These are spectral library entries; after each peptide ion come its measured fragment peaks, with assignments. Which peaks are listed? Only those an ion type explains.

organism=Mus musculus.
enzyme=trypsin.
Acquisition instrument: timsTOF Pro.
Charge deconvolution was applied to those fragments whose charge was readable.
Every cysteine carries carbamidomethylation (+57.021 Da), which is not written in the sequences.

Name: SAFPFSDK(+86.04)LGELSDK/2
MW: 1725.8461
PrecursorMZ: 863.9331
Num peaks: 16
403.1967 13 b4
447.1868 24 int PFSD
462.2541 27 y4
637.2982 41 b6
648.3162 88 y6
702.3564 17 y12-H2O++
761.4022 23 y7
975.5302 14 y8
1062.5236 12 b9-NH3
1079.5449 22 b9
1090.5767 25 y9
1177.5977 37 y10
1324.6606 31 y11
1421.7129 999 y12
1568.7769 352 y13
1726.8536 927 precursor
ID confidence: fairly confident

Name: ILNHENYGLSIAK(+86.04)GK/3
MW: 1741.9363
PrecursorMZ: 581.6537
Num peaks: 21
418.2678 47 y3
489.3047 501 y4
602.3879 226 y5
627.8318 55 b11++
671.4100 51 y6-H2O
689.4198 899 y6
721.3586 48 b6
770.4136 38 b13++
802.5030 184 y7
856.4344 147 a7
859.5216 35 y8
884.4392 27 b7
941.4537 74 b8
1022.5880 29 y9
1026.5322 153 a9
1037.5077 87 b9-NH3
1054.5369 265 b9
1123.5458 29 b10-H2O
1141.5668 331 b10
1236.6317 165 b11-H2O
1742.9521 999 precursor
ID confidence: fairly confident